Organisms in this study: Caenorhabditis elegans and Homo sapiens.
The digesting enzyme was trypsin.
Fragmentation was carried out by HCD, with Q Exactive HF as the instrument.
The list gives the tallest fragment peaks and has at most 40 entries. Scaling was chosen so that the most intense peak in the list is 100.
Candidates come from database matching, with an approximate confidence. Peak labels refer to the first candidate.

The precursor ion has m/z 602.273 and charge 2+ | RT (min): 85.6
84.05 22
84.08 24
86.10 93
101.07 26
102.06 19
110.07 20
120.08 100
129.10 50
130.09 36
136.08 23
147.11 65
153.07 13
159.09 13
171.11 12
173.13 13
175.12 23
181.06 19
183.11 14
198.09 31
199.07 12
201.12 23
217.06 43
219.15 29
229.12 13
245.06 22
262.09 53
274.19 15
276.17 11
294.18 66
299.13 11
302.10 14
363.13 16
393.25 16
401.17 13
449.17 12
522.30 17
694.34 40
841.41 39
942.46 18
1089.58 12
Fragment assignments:
147.11 → y1
294.18 → y2
393.25 → y3
522.30 → y4
694.34 → y6
841.41 → y7
942.46 → y8
262.09 → b2
363.13 → b3
129.10 → y1-H2O
130.09 → y1-NH3
276.17 → y2-H2O
198.09 → b2-CH4SO
245.06 → b2-NH3
299.13 → b3-CH4SO
201.12 → internal EV-CO
229.12 → internal EV
302.10 → internal GDE
401.17 → internal GDEV
449.17 → internal FGDE
84.05 → E-H2O immonium
84.08 → K-NH3 immonium
102.06 → E immonium
120.08 → F immonium
Leading candidate: M(ox)NTFGDEVFK
Assignment confidence: 99%
Modifications: oxidation on M1 | Chemical formula: C53H78N12O18S | Explained intensity: 66% | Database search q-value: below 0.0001 | Source protein: Laminin-like protein lam-2 (lam-2, Q18823) | Organism: Caenorhabditis elegans | Observed mass: 1202.531 Da | Order taken from the database: M1-N2, G5-D6